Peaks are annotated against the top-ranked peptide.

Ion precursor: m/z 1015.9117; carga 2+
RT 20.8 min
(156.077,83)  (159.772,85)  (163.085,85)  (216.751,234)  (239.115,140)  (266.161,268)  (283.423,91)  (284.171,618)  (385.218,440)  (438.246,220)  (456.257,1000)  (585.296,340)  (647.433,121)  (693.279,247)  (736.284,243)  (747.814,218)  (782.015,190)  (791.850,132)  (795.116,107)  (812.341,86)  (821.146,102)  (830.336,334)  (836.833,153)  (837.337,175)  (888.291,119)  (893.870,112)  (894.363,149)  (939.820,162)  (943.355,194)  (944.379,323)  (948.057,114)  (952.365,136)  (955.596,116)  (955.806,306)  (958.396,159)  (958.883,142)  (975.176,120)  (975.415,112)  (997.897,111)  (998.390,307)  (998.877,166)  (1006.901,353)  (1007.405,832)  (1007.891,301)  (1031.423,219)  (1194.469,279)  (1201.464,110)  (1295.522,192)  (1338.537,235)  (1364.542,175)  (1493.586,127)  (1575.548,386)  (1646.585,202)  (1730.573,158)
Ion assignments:
284.171,y2
385.218,y3
456.257,y4
585.296,y5
736.284,y6
837.337,y7
1201.464,y10
1338.537,y11
747.814,y12++
812.341,y13++
893.870,y14++
958.396,y15++
693.279,b5
830.336,b6
944.379,b7
1031.423,b8
1194.469,b9
1295.522,b10
1575.548,b12
1646.585,b13
266.161,y2-H2O
438.246,y4-H2O
1006.901,parent-H2O++
1007.405,parent-NH3++
239.115,int TH
Rank 1: DEYERHNSYTC[+47.9847]EATHK (confidence 0.90)
Mods: trioxidation on C11; Formula: C82H119N25O34S; Intensity explained: 64%; Measured neutral mass: 2029.809 Da; Order taken from the database: H15-K16

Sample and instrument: The sample material stems from Mus musculus. Digestion: trypsin. Setup: Q Exactive HF, HCD.